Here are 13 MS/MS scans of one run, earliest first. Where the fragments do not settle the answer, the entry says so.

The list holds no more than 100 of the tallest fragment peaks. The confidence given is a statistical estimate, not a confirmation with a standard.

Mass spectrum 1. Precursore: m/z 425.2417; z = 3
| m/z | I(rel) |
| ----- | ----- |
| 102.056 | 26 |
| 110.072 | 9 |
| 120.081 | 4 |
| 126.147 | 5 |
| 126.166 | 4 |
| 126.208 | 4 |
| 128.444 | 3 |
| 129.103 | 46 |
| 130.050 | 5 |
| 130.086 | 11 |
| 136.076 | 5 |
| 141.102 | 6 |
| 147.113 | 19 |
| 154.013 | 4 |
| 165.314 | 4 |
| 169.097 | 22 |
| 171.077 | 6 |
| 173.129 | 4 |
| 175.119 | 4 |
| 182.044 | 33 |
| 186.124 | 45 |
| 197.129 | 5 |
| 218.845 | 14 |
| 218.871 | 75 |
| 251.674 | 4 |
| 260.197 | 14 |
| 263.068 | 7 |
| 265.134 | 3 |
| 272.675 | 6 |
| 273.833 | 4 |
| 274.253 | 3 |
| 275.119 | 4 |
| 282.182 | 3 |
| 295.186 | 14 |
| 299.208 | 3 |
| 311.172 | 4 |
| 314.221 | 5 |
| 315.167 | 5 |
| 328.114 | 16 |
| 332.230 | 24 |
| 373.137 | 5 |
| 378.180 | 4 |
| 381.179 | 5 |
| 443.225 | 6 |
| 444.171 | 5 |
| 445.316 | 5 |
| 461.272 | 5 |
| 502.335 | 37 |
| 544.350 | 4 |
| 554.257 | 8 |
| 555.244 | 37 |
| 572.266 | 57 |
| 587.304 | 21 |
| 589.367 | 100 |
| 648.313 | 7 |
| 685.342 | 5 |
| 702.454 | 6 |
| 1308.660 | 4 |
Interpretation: KADQEISGLK(+57.02)K, probability 0.90
Interpreted peaks: 102.056: imm E, 129.103: y1-H2O, 130.086: y1-NH3, 147.113: y1, 251.674: y4++, 295.186: y5++, 299.208: internal LK(+57.02), 314.221: y2-H2O, 315.167: b3, 332.230: y2, 373.137: internal DQE, 378.180: b7-NH3++, 443.225: b4, 444.171: internal ADQE, 445.316: y3, 502.335: y4, 554.257: b5-H2O, 555.244: b5-NH3, 572.266: b5, 589.367: y5, 685.342: b6, 702.454: y6

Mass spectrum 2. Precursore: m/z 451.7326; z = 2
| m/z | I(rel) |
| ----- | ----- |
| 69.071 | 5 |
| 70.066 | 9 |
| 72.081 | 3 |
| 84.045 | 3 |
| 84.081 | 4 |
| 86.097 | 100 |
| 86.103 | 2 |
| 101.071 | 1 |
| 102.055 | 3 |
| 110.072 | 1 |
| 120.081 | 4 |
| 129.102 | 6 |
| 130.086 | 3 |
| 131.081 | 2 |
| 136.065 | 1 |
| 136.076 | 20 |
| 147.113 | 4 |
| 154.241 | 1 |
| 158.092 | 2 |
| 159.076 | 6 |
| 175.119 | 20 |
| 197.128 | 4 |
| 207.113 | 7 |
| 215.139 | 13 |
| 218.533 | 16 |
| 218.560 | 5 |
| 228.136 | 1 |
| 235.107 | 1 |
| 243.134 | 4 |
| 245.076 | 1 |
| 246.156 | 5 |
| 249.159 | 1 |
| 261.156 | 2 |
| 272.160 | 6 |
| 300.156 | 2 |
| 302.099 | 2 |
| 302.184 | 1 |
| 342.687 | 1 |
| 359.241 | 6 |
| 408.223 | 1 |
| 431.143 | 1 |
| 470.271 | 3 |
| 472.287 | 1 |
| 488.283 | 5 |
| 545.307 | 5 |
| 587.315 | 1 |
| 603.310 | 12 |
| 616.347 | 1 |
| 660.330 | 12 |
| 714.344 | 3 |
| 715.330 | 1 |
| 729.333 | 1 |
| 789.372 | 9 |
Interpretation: (+57.02)-IEDEIAR, probability 0.35; IED(+57.02)EIAR, probability 0.25; IE(+57.02)DEIAR, probability 0.10; IEDE(+57.02)IAR, probability 0.10
Interpreted peaks, assuming the first: 84.045: imm E-H2O, 86.097: imm L/I, 102.055: imm E, 158.092: y1-NH3, 175.119: y1, 215.139: internal EI-CO, 243.134: internal EI, 245.076: internal ED, 246.156: y2, 272.160: a2, 300.156: b2, 359.241: y3, 470.271: y4-H2O, 488.283: y4, 603.310: y5, 714.344: y6-H2O, 715.330: y6-NH3

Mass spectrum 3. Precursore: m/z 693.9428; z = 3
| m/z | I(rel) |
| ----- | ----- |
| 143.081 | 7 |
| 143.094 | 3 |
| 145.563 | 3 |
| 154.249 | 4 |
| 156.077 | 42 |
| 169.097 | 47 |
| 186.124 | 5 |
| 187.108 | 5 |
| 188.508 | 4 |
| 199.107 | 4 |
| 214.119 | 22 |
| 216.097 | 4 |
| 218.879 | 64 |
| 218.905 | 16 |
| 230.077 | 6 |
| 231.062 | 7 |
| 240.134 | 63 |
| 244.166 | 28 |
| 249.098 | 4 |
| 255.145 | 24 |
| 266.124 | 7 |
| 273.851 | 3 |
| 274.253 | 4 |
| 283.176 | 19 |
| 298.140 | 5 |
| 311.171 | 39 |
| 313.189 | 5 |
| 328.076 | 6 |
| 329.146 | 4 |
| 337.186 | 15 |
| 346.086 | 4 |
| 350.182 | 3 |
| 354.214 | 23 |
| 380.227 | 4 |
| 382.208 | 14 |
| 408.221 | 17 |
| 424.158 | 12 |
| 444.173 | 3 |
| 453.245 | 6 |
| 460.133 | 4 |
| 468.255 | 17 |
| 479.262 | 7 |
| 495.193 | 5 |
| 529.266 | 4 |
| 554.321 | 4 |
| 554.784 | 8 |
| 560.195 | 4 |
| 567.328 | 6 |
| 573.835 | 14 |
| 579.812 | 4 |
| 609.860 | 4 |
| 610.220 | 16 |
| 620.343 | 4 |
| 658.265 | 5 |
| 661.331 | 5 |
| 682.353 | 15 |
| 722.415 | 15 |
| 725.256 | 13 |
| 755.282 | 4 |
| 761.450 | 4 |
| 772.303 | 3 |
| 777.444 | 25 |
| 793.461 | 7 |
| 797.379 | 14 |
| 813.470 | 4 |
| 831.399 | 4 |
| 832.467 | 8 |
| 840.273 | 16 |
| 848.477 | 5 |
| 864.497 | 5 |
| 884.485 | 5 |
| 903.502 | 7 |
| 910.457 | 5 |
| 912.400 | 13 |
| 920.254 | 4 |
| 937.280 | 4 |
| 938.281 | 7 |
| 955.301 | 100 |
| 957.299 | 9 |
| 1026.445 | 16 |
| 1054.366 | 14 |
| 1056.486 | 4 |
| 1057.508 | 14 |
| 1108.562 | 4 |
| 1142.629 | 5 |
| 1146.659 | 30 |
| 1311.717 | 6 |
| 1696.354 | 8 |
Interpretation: HQNDDDDDVNDDDVNVVH, probability 0.99
Interpreted peaks: 156.077: y1, 249.098: b2-NH3, 255.145: y2, 266.124: b2, 313.189: internal VNV, 329.146: internal DVN, 346.086: internal DDD, 354.214: y3, 444.173: internal DDVN, 460.133: internal NDDD, 468.255: y4, 495.193: b4, 567.328: y5, 610.220: b5, 682.353: y6, 725.256: b6, 797.379: y7, 840.273: b7, 912.400: y8, 937.280: b8-H2O, 938.281: b8-NH3, 955.301: b8, 1026.445: y9, 1054.366: b9

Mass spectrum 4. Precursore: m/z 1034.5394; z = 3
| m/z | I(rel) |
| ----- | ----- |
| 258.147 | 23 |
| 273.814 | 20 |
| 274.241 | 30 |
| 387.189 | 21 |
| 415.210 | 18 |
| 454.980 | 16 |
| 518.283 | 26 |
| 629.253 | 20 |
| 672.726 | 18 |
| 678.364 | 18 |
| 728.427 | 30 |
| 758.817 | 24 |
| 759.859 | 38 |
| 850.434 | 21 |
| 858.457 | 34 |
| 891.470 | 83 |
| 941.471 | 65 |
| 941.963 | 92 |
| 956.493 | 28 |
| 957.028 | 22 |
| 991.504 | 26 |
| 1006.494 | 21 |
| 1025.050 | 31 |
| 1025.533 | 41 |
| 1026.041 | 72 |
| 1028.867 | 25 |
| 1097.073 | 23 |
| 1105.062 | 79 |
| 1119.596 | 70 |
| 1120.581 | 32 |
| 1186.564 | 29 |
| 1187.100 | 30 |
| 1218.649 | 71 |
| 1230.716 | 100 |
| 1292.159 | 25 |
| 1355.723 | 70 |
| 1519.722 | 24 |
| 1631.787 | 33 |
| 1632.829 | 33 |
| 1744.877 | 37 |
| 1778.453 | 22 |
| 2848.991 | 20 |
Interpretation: INVYRPDVEC(+57.02)TNGIIHVIDYPLLEEK picked at isotope +2, probability 0.90
Interpreted peaks: 258.147: y2-H2O, 387.189: y3-H2O, 518.283: y4, 678.364: y11++, 728.427: y6, 759.859: b13++, 858.457: b7, 891.470: y7, 941.471: b16++, 1105.062: b19++, 1119.596: y9, 1218.649: y10, 1355.723: y11, 1631.787: b14, 1744.877: b15

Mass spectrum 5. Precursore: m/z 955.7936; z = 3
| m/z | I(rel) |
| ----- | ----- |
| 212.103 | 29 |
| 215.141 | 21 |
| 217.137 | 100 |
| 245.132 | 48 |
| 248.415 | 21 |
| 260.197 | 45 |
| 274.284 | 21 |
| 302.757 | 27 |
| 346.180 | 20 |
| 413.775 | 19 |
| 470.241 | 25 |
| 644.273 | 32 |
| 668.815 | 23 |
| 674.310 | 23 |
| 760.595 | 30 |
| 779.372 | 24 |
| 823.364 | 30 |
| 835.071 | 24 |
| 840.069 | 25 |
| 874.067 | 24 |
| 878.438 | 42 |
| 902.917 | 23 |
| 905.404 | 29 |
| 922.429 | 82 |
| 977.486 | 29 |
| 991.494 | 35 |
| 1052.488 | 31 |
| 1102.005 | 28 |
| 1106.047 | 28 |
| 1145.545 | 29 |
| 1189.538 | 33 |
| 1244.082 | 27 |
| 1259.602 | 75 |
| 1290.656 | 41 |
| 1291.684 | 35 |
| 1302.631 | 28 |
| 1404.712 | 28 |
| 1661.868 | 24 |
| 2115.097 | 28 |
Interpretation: MITPAFHFNILQDFHEVMNENSTK picked at isotope +2, probability 0.90
Interpreted peaks: 217.137: a2, 245.132: b2, 346.180: b3, 674.310: y6-H2O, 823.364: y7, 840.069: y21+++, 905.404: y8-NH3, 922.429: y8, 1102.005: y18++, 1259.602: y21++

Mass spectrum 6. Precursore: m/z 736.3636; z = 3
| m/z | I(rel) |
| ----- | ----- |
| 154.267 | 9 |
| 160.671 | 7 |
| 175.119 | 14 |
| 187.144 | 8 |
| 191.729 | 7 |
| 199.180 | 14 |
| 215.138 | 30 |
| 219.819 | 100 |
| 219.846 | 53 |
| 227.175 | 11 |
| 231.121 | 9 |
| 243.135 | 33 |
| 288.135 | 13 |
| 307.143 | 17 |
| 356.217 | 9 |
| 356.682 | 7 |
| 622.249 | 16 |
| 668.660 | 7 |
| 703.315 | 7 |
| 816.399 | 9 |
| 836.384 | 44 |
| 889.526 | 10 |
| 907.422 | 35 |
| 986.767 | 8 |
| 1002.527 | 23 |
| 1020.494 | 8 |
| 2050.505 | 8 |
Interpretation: LEETTELLEQLATLDAEC(+57.02)K picked at isotope +1, probability 0.85; LEETTELLEQ(+0.98)LATLDAEC(+57.02)K, probability 0.05
Interpreted peaks, assuming the first: 215.138: a2, 243.135: b2, 307.143: y2, 356.217: internal ELL, 622.249: y5, 703.315: b6, 816.399: b7, 836.384: y7, 907.422: y8, 1020.494: y9

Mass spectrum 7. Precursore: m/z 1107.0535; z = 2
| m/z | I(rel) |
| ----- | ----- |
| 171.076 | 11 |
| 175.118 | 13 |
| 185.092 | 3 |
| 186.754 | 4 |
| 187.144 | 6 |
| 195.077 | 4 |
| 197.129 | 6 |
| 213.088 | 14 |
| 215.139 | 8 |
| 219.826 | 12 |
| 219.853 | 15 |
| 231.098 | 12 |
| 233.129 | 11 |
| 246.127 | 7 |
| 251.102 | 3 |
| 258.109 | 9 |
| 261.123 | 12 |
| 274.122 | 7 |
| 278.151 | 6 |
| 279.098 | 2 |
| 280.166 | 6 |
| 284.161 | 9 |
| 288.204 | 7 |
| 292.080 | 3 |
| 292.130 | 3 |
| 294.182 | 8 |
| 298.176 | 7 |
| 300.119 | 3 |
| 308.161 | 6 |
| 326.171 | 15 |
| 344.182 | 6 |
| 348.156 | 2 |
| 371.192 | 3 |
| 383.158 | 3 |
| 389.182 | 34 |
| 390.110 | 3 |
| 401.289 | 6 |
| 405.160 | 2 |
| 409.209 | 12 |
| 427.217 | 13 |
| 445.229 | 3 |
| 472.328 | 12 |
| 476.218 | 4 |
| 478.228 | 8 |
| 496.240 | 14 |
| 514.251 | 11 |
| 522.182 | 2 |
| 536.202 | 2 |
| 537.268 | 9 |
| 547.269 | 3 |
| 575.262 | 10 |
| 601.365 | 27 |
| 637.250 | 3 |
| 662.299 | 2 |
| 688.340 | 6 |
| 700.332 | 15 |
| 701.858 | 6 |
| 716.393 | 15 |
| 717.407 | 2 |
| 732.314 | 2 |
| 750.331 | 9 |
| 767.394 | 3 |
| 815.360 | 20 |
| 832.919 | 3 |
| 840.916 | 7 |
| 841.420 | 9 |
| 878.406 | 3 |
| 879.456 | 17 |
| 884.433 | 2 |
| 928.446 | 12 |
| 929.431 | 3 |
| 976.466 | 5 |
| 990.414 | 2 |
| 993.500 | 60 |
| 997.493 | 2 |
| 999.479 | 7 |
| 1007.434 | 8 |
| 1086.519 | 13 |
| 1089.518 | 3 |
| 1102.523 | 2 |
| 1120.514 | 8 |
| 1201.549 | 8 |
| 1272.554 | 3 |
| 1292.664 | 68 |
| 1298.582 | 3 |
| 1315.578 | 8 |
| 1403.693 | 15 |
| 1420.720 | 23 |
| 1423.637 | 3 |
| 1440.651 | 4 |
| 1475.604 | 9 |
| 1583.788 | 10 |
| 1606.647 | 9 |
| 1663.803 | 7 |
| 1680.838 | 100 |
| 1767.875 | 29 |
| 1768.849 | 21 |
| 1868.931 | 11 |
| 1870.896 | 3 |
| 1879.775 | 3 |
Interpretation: ETLTSPYQWINYDEALLR picked at isotope +1, probability 0.99
Interpreted peaks: 175.118: y1, 185.092: internal SP, 187.144: internal TL-CO, 197.129: internal TL-H2O, 213.088: b2-H2O, 215.139: internal TL, 231.098: b2, 233.129: internal PY-CO, 251.102: internal YD-CO, 261.123: internal PY, 279.098: internal YD, 288.204: y2, 292.130: internal YQ, 326.171: b3-H2O, 344.182: b3, 348.156: internal SPY, 389.182: internal PYQ, 401.289: y3, 427.217: b4-H2O, 445.229: b4, 472.328: y4, 514.251: b5-H2O, 522.182: internal NYDE, 575.262: internal PYQW, 601.365: y5, 701.858: y11-H2O++, 716.393: y6, 840.916: y13++, 841.420: y13++ isotope, 879.456: y7, 884.433: y14++, 976.466: y8-NH3, 993.500: y8, 1292.664: y10, 1403.693: y11-NH3, 1420.720: y11, 1583.788: y12, 1663.803: y13-NH3, 1680.838: y13, 1767.875: y14, 1868.931: y15

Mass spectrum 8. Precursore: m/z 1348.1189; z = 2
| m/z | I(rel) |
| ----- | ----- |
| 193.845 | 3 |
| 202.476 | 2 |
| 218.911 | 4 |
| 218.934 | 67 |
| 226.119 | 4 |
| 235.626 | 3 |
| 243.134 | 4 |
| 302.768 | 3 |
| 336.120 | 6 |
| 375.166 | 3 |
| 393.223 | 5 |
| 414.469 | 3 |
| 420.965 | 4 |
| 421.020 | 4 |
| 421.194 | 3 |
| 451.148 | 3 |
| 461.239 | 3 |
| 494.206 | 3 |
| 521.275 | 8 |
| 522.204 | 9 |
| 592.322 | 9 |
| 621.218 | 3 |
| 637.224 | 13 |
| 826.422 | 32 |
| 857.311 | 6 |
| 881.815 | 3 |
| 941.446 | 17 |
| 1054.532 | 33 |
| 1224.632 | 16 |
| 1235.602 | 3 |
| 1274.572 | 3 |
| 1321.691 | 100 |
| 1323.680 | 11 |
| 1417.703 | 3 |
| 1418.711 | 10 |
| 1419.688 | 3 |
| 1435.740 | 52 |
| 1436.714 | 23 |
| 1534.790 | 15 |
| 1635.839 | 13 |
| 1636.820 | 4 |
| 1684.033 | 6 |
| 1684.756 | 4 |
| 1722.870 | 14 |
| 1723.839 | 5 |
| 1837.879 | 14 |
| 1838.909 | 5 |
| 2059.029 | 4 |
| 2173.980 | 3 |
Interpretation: DGYWDGYDSTVNPGIIDSFAGAAFR picked at isotope +1, probability 0.99
Interpreted peaks: 336.120: b3, 393.223: y3, 451.148: internal DGYD, 494.206: a4, 521.275: y5, 522.204: b4, 592.322: y6, 637.224: b5, 826.422: y8, 857.311: b7, 941.446: y9, 1054.532: y10, 1224.632: y12, 1321.691: y13, 1417.703: y14-H2O, 1418.711: y14-NH3, 1435.740: y14, 1534.790: y15, 1635.839: y16, 1722.870: y17, 1837.879: y18

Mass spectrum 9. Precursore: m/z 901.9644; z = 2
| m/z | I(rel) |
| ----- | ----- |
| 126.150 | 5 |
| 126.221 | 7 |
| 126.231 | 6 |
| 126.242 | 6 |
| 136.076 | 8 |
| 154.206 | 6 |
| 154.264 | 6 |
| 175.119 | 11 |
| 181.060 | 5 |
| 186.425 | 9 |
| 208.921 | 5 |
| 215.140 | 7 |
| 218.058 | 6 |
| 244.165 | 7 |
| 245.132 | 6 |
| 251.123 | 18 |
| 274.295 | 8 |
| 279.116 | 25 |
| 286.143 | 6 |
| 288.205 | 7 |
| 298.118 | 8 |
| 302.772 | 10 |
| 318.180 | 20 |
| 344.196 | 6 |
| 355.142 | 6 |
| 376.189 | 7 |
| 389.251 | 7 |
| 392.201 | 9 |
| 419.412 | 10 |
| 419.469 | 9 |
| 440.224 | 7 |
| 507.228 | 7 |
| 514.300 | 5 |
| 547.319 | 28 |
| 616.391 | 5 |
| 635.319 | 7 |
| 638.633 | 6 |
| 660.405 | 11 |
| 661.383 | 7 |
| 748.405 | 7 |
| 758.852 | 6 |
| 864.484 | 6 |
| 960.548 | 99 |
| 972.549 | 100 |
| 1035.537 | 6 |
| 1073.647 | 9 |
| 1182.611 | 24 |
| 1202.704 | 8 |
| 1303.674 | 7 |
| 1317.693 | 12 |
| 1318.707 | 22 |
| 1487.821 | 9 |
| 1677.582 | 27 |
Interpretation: MFLDIFSTVLYNNPK picked at isotope +1, probability 0.99
Interpreted peaks: 136.076: imm Y, 244.165: y2, 251.123: a2, 279.116: b2, 392.201: b3, 507.228: b4, 635.319: y5, 748.405: y6, 1035.537: y9, 1182.611: y10

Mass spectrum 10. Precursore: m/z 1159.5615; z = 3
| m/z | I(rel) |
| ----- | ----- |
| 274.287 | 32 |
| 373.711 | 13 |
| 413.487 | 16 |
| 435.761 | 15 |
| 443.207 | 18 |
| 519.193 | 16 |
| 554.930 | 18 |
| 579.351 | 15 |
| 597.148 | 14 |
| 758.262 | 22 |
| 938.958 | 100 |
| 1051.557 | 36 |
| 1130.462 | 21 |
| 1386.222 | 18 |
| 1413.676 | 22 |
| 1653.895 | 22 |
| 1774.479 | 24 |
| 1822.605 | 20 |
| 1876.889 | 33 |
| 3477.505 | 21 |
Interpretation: NAAWVLESEVENASVPEGDGQELSC(+57.02)GLLNLFK picked at isotope +1, probability 0.55
Interpreted peaks: 443.207: b4, 938.958: y17++, 1051.557: y9, 1413.676: b13, 1876.889: y17

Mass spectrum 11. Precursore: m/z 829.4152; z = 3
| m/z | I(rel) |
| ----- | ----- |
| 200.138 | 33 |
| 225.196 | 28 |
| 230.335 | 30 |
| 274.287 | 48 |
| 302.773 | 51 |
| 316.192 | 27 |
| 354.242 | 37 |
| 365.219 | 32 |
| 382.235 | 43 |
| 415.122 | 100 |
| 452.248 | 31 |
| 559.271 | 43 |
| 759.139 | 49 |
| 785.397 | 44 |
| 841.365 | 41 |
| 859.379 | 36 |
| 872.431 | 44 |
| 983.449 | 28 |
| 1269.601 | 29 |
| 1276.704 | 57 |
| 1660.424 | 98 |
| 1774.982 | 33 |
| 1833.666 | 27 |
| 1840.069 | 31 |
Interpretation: NLC(+57.02)NNELLESLALQSFWSFAK picked at isotope +2, probability 0.55
Interpreted peaks: 200.138: a2, 365.219: y3, 452.248: y4, 785.397: y6, 841.365: b7-NH3, 872.431: y7, 983.449: y8-NH3

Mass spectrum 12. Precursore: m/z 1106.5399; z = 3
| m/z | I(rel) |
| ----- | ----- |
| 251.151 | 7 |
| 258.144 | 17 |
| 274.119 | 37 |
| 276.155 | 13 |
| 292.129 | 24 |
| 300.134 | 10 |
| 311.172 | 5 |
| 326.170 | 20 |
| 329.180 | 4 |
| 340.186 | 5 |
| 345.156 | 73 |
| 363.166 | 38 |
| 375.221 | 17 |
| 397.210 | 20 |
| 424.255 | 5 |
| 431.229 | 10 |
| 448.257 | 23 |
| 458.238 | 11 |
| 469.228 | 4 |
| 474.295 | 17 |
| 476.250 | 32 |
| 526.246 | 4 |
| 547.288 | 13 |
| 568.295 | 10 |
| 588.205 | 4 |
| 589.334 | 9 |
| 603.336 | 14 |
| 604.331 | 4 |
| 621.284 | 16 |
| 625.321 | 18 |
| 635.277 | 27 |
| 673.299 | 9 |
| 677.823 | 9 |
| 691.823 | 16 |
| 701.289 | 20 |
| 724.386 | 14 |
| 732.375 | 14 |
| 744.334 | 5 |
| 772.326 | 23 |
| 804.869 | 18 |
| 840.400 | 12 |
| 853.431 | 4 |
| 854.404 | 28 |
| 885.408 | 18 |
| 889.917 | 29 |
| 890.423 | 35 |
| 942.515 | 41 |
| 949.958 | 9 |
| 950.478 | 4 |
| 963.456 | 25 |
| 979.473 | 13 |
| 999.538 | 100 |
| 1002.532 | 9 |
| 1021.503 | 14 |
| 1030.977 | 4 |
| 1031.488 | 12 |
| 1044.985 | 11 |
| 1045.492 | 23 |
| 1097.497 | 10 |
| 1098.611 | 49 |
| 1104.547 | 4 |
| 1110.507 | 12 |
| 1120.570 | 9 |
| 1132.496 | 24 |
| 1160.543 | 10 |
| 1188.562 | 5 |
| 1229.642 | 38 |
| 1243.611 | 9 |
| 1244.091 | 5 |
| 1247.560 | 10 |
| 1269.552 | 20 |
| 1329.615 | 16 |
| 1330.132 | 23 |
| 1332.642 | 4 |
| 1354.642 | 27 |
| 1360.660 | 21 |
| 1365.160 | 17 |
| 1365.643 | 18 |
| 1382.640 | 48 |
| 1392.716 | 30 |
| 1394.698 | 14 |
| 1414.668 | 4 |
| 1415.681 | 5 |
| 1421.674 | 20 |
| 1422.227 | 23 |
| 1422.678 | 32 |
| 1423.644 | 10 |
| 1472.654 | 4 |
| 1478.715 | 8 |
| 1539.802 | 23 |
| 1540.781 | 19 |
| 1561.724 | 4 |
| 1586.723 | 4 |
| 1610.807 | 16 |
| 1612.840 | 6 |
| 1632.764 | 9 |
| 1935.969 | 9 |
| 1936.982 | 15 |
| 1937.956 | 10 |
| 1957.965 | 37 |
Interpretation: GFSAILAGDYDHLPEVAFYMVGPIEEVVEK with a sodium ion in place of a proton (+21.982 Da); the site is not settled, probability 0.90
Interpreted peaks: 251.151: internal HL, 258.144: y2-H2O, 274.119: b3-H2O, 276.155: y2, 292.129: b3, 340.186: internal PIE, 345.156: b4-H2O, 363.166: b4, 375.221: y3, 397.210: internal GPIE, 448.257: a5, 458.238: b5-H2O, 469.228: internal PIEE, 474.295: y4, 476.250: b5, 568.295: internal PIEEV, 589.334: b6, 603.336: y5, 732.375: y6, 804.869: b15++, 854.404: b16++, 889.917: b17++, 890.423: b17++ isotope, 942.515: y8, 963.456: b18++, 979.473: y17++, 999.538: y9, 1044.985: b19++, 1045.492: b19++ isotope, 1098.611: y10, 1104.547: y19++, 1110.507: b11, 1188.562: b22++, 1229.642: y11, 1243.611: y21++, 1247.560: b12, 1329.615: y23++, 1360.660: b13, 1365.160: y24++, 1392.716: y12, 1421.674: y25++, 1422.678: b26++, 1539.802: y13, 1610.807: y14, 1957.965: y17

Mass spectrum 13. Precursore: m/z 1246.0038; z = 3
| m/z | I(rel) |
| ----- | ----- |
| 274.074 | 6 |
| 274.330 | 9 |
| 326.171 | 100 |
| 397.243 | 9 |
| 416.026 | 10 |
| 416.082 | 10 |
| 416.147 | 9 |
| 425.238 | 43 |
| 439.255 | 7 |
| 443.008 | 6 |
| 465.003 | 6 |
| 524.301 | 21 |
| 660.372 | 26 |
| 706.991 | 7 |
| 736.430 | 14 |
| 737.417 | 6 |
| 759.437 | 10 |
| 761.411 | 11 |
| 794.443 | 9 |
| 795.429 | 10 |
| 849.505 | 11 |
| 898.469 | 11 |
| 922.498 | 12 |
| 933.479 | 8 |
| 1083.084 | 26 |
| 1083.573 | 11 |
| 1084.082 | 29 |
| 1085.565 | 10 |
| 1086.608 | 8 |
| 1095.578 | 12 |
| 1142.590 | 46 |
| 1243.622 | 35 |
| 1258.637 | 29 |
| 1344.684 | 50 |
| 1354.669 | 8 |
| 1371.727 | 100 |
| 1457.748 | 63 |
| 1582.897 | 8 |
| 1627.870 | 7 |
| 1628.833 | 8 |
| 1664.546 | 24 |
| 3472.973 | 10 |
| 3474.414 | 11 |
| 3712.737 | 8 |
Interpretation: LPLDPSIIMDYIPIDVVVNGIITTGYYVNSLQAK picked at isotope +1, probability 0.75; LPLDPSIIMDYIPIDVVVN(+0.98)GIITTGYYVNSLQAK, probability 0.15
Interpreted peaks, assuming the first: 326.171: internal PLD, 425.238: internal PIDV, 439.255: b4, 660.372: y6, 736.430: b7, 759.437: y7, 849.505: b8, 922.498: y8, 1085.565: y9, 1095.578: b10, 1142.590: y10, 1243.622: y11, 1258.637: b11, 1344.684: y12, 1371.727: b12, 1457.748: y13, 1627.870: y15

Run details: The sample was obtained from Drosophila melanogaster. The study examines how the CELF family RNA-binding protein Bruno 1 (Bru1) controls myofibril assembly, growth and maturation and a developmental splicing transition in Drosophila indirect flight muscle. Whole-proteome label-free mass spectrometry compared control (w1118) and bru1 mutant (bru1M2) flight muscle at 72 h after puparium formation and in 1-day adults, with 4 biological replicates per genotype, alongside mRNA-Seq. Sample conditions: material: flight muscle. Proteins were proteolysed with trypsin. Spectra were recorded on Q Exactive HF using HCD fragmentation.